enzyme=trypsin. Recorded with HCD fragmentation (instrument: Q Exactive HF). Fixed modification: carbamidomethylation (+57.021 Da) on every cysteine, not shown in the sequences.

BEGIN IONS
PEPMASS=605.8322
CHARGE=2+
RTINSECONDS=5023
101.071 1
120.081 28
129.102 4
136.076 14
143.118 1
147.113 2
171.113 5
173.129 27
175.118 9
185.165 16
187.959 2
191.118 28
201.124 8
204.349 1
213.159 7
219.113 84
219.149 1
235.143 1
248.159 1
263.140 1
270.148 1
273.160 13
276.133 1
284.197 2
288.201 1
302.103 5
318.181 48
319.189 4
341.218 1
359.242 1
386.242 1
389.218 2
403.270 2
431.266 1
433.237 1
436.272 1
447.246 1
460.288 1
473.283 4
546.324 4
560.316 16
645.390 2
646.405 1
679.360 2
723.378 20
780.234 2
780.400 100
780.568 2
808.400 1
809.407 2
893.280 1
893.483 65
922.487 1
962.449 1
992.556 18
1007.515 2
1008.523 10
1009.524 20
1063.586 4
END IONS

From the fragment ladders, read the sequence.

Converting the precursor at m/z 605.8322 (2+) to neutral mass gives 1209.650 Da.

Here is the y series, read from the C-terminus and starting from water plus a proton (19.018):
y1 175.118: +156.100 = R
y2 288.201: +113.083 = L/I
y3 359.242: +71.041 = A
y4 473.283: +114.041 = N
y5 560.316: +87.033 = S
y6 723.378: +163.062 = Y
y7 780.400: +57.022 = G
y8 893.483: +113.083 = L/I
y9 992.556: +99.073 = V
y10 1063.586: +71.030 = A
From the end of the y ladder to the whole peptide (MH+): 147.07 = F

The b-ion series, read from the N-terminus, with a start of 1.007 (one proton):
b2 219.113: +218.106 = a gap (could be A + F, in either order)
b3 318.181: +99.068 = V
b4 431.266: +113.085 = L/I

It matches FAVLGYSNALR, which is 1209.651 Da by calculation. These steps cannot tell L from I.

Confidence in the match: 99%
Assignments: y1 175.118, y2 288.201, y3 359.242, y4 473.283, y5 560.316, y6 723.378, y7 780.400, y8 893.483, y8(2+) 447.246, y9 992.556, y10 1063.586, b2 219.113, b3 318.181, b4 431.266, a2 191.118, a4 403.270, internal AV-CO 143.118, internal AV 171.113, internal VL-CO 185.165, internal VL 213.159, internal AVL 284.197, internal AVLG 341.218, immonium F 120.081, immonium Y 136.076